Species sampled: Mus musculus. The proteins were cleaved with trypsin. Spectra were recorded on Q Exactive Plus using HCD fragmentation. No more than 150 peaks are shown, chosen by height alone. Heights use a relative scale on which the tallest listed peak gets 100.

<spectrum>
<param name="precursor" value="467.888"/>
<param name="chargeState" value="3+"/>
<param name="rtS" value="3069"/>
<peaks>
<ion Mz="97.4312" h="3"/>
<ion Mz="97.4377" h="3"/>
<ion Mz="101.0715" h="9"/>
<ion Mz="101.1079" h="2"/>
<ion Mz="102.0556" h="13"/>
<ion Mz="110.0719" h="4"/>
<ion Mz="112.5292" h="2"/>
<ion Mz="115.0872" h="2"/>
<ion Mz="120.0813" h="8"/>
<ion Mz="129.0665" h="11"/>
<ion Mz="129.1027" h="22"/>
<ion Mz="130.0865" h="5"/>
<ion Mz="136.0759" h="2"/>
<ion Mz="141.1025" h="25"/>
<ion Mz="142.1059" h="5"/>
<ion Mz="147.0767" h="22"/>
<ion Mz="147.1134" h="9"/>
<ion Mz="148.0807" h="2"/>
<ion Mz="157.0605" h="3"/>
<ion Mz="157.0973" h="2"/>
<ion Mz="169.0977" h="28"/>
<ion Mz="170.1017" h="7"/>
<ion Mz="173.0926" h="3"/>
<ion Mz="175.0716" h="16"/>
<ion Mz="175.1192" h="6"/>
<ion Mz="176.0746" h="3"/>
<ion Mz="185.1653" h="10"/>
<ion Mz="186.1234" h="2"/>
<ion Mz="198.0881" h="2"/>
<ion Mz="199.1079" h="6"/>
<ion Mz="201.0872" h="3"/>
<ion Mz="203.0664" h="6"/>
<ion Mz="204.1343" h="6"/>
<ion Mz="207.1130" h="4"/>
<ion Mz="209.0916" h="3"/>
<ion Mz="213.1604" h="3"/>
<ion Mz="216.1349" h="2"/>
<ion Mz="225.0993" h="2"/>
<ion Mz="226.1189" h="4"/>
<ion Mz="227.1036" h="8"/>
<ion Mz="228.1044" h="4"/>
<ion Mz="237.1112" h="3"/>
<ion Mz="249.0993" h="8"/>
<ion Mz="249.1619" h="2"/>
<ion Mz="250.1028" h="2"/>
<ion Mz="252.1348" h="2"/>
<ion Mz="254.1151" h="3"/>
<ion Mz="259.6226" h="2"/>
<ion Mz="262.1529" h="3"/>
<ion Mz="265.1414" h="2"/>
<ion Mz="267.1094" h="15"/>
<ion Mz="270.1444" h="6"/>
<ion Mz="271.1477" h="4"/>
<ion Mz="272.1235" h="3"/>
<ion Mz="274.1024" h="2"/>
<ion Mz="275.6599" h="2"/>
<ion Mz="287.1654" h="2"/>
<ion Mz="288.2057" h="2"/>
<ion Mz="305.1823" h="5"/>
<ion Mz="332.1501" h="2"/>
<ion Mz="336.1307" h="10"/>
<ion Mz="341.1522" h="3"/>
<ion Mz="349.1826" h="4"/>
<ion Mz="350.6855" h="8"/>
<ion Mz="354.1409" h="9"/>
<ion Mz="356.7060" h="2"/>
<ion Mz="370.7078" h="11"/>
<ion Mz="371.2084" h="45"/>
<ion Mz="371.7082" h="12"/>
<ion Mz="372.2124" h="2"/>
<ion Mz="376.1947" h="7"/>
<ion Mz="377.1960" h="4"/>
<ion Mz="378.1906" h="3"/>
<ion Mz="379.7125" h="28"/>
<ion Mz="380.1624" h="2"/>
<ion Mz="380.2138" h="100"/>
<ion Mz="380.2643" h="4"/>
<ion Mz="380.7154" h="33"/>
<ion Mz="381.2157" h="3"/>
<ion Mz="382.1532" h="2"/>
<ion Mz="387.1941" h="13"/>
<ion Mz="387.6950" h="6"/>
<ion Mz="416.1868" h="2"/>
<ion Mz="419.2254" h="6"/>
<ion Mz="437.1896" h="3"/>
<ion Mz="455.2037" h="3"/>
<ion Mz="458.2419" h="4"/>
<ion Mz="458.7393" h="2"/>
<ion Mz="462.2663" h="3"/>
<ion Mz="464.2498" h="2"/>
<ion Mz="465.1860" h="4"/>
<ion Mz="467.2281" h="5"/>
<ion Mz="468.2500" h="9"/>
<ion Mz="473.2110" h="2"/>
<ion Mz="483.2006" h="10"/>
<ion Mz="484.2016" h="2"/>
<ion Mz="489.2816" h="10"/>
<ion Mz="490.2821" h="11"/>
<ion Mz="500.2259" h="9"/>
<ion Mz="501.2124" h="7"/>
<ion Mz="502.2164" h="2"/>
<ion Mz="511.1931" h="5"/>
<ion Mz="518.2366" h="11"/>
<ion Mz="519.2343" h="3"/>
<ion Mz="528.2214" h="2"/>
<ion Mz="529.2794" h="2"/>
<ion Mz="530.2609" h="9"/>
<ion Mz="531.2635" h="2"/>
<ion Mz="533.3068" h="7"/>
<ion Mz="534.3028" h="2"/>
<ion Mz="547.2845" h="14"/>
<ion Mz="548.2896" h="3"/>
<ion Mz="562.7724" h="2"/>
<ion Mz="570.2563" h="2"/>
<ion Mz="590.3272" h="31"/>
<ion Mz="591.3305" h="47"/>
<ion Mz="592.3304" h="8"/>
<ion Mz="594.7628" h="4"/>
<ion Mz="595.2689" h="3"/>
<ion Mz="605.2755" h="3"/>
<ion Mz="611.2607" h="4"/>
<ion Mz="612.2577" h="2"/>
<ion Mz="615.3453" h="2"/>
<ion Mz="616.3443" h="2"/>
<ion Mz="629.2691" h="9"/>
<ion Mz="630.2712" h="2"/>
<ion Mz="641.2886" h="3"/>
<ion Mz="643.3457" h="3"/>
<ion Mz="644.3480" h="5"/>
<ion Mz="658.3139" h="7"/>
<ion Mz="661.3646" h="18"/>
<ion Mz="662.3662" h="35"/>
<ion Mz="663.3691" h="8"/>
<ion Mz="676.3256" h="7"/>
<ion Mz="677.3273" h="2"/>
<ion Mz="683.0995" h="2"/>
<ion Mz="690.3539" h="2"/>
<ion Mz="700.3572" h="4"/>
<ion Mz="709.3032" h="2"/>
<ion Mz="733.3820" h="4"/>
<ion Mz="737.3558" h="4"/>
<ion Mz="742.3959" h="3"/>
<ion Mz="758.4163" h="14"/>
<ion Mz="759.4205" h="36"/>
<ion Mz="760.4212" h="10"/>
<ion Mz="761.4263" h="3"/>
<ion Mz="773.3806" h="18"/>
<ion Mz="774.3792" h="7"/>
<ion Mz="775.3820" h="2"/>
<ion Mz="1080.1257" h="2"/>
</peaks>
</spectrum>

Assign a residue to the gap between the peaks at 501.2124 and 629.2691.
The separation is 128.0567, consistent with glutamine (Q) at residue mass 128.0586.

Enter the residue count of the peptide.
Peptide length = 12 residues.

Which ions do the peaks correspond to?
y1 +K: 147.1134
y2 +G: 204.1343
y3 +T: 305.1823
y4 +N: 419.2254
y5 +Q: 547.2845
y6 +E: 676.3256
y7 +P: 773.3806
y7 2+: 387.1941
b2 +EH: 267.1094
b3 +S: 354.1409
b4 +F: 501.2124
b5 +Q: 629.2691
y1-H2O: 129.1027
y1-NH3: 130.0865
y2-H2O: 186.1234
y5-H2O: 529.2794
y5-NH3: 530.2609
y5-H2O 2+: 265.1414
y6-H2O: 658.3139
y7-H2O 2+: 378.1906
b2-H2O: 249.0993
b3-H2O: 336.1307
b4-H2O: 483.2006
b5-H2O: 611.2607
a1: 102.0556
internal HSFQ: 500.2259
internal PEQNT: 570.2563
imm(Q): 101.0715
imm(K): 101.1079
imm(H): 110.0719
imm(F): 120.0813
b2-H2O 13C: 250.1028
y7 2+ 13C: 387.6950
b4-H2O 13C: 484.2016
b4 13C: 502.2164
y5-NH3 13C: 531.2635
y5 13C: 548.2896
b5 13C: 630.2712
y6 13C: 677.3273
y7 13C: 774.3792
y7 13C2: 775.3820

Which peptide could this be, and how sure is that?
EHSFQPEQNTGK
Match probability: 0.99